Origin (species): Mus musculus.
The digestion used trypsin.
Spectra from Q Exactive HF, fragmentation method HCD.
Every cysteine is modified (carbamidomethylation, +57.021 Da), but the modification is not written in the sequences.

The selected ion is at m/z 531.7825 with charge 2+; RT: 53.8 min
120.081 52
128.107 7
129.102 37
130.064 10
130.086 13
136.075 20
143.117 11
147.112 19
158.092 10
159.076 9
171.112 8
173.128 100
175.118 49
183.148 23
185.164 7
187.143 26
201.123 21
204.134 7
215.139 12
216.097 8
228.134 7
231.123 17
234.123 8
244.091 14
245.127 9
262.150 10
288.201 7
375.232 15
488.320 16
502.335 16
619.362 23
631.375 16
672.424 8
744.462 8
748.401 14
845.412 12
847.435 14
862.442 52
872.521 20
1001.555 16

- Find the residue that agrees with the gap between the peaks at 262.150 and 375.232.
  Gap: 113.082 | Match: leucine or isoleucine (L/I) | Residue mass: 113.084

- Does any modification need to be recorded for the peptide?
  Modifications to report: none.

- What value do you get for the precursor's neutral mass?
  The calculation (m/z − 1.00728) × 2 returns 1061.550 Da.

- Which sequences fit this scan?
  SINEMLLSR
P(correct): 0.99

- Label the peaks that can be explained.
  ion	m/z
y1-NH3	158.092
a2	173.128
y1	175.118
b2	201.123
int(NE-CO)	216.097
int(IN)	228.134
int(NE)	244.091
y2-NH3	245.127
y2	262.150
y3	375.232
y4	488.320
y5	619.362
y6	748.401
y7-NH3	845.412
y7	862.442

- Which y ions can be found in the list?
  y1, y2, y3, y4, y5, y6 and y7.

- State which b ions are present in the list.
  b2.